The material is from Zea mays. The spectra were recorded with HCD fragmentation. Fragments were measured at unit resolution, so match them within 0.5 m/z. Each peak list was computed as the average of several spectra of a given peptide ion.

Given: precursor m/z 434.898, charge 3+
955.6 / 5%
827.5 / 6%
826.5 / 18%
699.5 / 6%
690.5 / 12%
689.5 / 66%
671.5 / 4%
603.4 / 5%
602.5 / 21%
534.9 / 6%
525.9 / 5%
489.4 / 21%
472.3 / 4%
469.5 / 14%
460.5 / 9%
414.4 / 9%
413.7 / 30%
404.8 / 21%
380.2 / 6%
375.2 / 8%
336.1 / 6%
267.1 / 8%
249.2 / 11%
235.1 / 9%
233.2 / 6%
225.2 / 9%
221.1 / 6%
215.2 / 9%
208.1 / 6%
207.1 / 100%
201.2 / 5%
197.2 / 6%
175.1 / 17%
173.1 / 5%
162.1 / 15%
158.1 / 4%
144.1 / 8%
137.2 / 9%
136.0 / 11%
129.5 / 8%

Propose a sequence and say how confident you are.
1. SFLEHSINSLR - 0.99

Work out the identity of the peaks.
158.1 (y1-NH3), 175.1 (y1), 207.1 (a2), 235.1 (b2), 375.2 (y3), 404.8 (y7-H2O 2+), 413.7 (y7 2+), 469.5 (y8-H2O 2+), 472.3 (y4-NH3), 489.4 (y4), 525.9 (y9-H2O 2+), 534.9 (y9 2+), 602.5 (y5), 603.4 (y5 iso1), 671.5 (y6-H2O), 689.5 (y6), 690.5 (y6 iso1), 826.5 (y7), 827.5 (y7 iso1), 955.6 (y8)

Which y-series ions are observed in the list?
y1, y3, y4, y5, y6, y7, y8 and y9.

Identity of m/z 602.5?
What appears at m/z 602.5 is y5, namely the last 5 residues (INSLR), charge 1+.

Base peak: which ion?
That's a2 at m/z 207.1, in other words the first 2 residues (SF), charge 1+, minus CO.

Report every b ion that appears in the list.
b2.